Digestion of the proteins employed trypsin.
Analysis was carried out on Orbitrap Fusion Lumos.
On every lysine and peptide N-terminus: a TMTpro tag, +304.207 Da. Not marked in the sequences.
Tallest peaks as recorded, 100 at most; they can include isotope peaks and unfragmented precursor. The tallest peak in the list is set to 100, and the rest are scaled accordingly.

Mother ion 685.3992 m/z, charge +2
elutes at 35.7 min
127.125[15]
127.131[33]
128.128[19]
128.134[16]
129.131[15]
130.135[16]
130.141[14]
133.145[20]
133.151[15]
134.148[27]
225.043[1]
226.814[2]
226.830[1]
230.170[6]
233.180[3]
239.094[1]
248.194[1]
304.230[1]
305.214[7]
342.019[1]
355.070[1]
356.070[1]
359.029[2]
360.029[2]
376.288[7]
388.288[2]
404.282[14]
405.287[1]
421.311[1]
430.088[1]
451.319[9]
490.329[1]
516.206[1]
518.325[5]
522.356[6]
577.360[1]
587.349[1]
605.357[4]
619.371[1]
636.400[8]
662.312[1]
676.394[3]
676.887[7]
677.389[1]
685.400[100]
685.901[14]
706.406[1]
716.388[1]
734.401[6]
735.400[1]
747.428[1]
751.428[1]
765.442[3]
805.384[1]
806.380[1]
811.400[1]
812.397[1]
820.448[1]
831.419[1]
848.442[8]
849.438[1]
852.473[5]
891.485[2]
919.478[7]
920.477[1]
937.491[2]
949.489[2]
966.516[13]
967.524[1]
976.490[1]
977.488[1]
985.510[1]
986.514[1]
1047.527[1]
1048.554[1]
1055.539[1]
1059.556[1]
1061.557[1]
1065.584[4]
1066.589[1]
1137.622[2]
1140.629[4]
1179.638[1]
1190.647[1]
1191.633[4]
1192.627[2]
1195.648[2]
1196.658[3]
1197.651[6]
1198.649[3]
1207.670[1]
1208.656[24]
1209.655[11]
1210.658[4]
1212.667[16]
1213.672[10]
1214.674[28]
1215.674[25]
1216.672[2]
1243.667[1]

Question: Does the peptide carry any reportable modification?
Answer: Negative.

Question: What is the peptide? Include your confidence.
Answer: VNSENAK - 0.99

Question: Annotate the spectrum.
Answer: reporter ion at 127.13; reporter ion at 127.13; reporter ion at 128.13; reporter ion at 128.13; reporter ion at 129.13; reporter ion at 130.14; reporter ion at 130.14; reporter ion at 133.15; reporter ion at 133.15; reporter ion at 134.15; whole tag at 305.21; a1 at 376.29; b1 at 404.28; b1 isotope at 405.29; y1 at 451.32; a2 at 490.33; b2 at 518.33; y2 at 522.36; a3 at 577.36; b3-H2O at 587.35; b3 at 605.36; y3-NH3 at 619.37; y3 at 636.40; prec-H2O^2 at 676.39; prec-NH3^2 at 676.89; prec-NH3^2 isotope at 677.39; prec^2 at 685.40; prec^2 isotope at 685.90; a4 at 706.41; b4-H2O at 716.39; b4 at 734.40; b4 isotope at 735.40; y4-H2O at 747.43; y4 at 765.44; a5 at 820.45; b5-NH3 at 831.42; b5 at 848.44; b5 isotope at 849.44; y5 at 852.47; a6 at 891.49; b6 at 919.48; b6 isotope at 920.48; y6-NH3 at 949.49; y6 at 966.52; y6 isotope at 967.52

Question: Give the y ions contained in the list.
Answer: y1, y2, y3, y4, y5 and y6.

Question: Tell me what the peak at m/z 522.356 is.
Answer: Identity of m/z 522.356: y2 - the last 2 residues (AK), charge 1+.

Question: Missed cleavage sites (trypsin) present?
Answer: Missed cleavages: none.

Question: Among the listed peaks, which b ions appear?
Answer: b1, b2, b3, b4, b5 and b6.